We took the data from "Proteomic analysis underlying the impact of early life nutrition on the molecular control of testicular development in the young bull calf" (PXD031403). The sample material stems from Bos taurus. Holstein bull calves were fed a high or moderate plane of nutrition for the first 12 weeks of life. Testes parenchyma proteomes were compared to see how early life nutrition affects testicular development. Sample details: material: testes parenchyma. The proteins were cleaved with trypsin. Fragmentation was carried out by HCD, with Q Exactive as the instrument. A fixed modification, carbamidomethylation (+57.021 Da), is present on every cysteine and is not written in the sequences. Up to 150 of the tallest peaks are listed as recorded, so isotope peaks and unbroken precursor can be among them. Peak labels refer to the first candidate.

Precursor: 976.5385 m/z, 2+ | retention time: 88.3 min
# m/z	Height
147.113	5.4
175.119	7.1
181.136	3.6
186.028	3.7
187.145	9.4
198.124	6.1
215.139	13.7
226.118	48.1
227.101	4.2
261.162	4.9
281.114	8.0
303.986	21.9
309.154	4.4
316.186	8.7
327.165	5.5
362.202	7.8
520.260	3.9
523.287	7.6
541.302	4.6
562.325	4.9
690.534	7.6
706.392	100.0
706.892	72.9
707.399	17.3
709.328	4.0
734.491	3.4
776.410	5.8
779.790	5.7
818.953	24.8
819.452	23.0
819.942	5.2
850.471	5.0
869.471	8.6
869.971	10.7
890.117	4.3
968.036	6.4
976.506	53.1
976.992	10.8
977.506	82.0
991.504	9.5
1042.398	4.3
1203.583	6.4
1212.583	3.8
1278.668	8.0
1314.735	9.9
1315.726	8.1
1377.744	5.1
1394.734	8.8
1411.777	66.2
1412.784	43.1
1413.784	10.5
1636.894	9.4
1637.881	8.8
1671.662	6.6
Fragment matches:
147.113: y1
187.145: a2
198.124: int(PQ-CO)
215.139: b2
226.118: int(PQ)
309.154: int(TPQ-H2O)
316.186: b3
327.165: int(TPQ)
362.202: y3
523.287: b5-H2O
541.302: b5
562.325: y5
706.392: y13++
706.892: y13++ iso1
707.399: y13++ iso2
818.953: y15++
819.452: y15++ iso1
869.471: y16++
869.971: y16++ iso1
968.036: parent-NH3++
991.504: y9
1314.735: y12
1394.734: y13-NH3
1411.777: y13
1412.784: y13 iso1
1413.784: y13 iso2
1636.894: y15
Rank 1: TLTPQPPLISNLDSISQK
Chance of being right: 90%
Mods: none
Calculated mass: 1951.0626 Da
Error: -0.1 ppm
Backbone bonds with an ion: 8 of 17
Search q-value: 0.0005
Organism: Bos taurus
Order not shown by the fragments: T1-L2, P4-Q5, P7-I9, S10-D13, S14-I15, S16-Q17